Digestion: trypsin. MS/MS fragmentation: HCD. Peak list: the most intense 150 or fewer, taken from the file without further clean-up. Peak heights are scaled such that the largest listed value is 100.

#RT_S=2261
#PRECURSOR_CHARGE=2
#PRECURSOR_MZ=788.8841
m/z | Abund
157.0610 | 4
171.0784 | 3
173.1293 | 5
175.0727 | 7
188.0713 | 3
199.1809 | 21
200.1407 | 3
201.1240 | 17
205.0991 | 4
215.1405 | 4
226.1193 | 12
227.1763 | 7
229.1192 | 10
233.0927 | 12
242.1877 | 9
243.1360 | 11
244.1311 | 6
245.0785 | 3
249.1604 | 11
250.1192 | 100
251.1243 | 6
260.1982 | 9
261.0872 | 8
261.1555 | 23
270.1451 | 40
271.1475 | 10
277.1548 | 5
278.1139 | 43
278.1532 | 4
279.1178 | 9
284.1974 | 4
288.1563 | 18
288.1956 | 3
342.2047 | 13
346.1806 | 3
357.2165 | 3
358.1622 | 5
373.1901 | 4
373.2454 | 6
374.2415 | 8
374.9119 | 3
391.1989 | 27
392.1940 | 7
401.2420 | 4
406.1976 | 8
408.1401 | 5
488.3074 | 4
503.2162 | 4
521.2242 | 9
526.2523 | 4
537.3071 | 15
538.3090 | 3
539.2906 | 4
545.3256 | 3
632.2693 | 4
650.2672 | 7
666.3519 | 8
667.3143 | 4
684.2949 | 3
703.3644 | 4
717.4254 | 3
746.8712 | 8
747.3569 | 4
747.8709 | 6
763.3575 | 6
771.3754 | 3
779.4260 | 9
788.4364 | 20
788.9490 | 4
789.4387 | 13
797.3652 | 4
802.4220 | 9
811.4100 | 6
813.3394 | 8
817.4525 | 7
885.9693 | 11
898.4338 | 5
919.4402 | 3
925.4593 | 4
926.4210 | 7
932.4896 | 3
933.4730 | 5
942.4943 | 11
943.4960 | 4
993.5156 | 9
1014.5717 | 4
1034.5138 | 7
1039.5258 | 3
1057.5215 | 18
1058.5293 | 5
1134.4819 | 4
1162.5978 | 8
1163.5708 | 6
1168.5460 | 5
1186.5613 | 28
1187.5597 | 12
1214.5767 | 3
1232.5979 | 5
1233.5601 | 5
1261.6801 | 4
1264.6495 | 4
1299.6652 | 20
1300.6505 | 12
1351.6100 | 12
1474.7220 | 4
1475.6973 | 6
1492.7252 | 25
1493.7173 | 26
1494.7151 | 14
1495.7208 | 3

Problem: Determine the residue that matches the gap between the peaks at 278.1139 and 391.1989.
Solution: Measured gap 113.0850 versus residue mass 113.0841: a match to leucine or isoleucine (L/I).

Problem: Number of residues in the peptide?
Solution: 12 residues in total.

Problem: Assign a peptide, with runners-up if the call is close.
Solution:
* NYLEDYLEYINK: confident

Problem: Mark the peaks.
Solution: 261.1555 y2, 374.2415 y3, 537.3071 y4, 666.3519 y5, 779.4260 y6, 942.4943 y7, 1057.5215 y8, 1186.5613 y9, 1299.6652 y10, 278.1139 b2, 391.1989 b3, 244.1311 y2-NH3, 357.2165 y3-NH3, 925.4593 y7-NH3, 1039.5258 y8-H2O, 1168.5460 y9-H2O, 261.0872 b2-NH3, 373.1901 b3-H2O, 503.2162 b4-NH3, 250.1192 a2, 358.1622 int(LED), 406.1976 int(YLE), 408.1401 int(EDY), 521.2242 int(YLED), 251.1243 a2 isotope, 279.1178 b2 isotope, 538.3090 y4 isotope, 943.4960 y7 isotope, 1058.5293 y8 isotope, 1187.5597 y9 isotope

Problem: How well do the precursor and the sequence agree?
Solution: Computed m/z 788.8801, giving +5.0 ppm error.

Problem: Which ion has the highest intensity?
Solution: The ion a2 accounts for m/z 250.1192: the first 2 residues (NY), charge 1+, minus CO.

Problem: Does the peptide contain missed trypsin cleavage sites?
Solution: Zero.

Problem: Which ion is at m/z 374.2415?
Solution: Ion: y3. m/z: 374.2415. Corresponds to the last 3 residues (INK), charge 1+.